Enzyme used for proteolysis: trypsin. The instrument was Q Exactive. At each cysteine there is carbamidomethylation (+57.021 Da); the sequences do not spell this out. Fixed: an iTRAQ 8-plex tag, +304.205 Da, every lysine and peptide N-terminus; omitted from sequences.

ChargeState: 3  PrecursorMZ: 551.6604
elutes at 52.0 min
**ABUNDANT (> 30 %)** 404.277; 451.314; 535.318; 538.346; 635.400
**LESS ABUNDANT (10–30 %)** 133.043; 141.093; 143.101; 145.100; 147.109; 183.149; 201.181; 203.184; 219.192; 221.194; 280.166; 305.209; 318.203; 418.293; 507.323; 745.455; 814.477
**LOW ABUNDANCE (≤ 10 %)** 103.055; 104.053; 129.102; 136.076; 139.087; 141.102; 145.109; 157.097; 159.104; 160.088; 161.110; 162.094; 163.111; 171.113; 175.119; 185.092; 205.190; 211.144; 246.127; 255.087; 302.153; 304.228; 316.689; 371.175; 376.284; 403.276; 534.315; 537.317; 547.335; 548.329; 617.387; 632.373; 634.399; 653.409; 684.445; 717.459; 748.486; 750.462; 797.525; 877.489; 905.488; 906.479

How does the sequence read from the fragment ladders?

The 3+ precursor at m/z 551.6604 corresponds to a neutral mass of 1651.959 Da.

Take water plus a proton (19.018) as the start and read the y series from the C-terminus:
y1 451.314: +432.296 = K(+304.21)
y2 538.346: +87.032 = S
y3 635.400: +97.054 = P
y4 748.486: +113.086 = L/I
Going from the last y ion to the whole peptide (MH+): 904.48 = an unresolved gap

b series, reading in from the N-terminus, initial value a proton (1.007):
b1 404.277: +403.270 = V with the terminal +304.21
b2 535.318: +131.041 = M
b3 632.373: +97.055 = P
b4 745.455: +113.082 = L/I
b5 905.488: +160.033 = C(+57.02)

matched_peptide = VMPICLPSK; calculated_mass = 1651.961 Da. Telling L from I takes more than these masses.

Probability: 0.99
Fragment ions: y1+ 451.314, y2+ 538.346, y3+ 635.400, y3++ 318.203, y4+ 748.486, b1+ 404.277, b2+ 535.318, b3+ 632.373, b4+ 745.455, b5+ 905.488, y3-H2O+ 617.387, a1+ 376.284, a2+ 507.323, a4+ 717.459, a5+ 877.489, internal-PS-CO 157.097, internal-PI-CO 183.149, internal-PS 185.092, internal-PI 211.144, internal-PIC 371.175, imm M 104.053, imm C(cam) 133.043, whole tag 305.209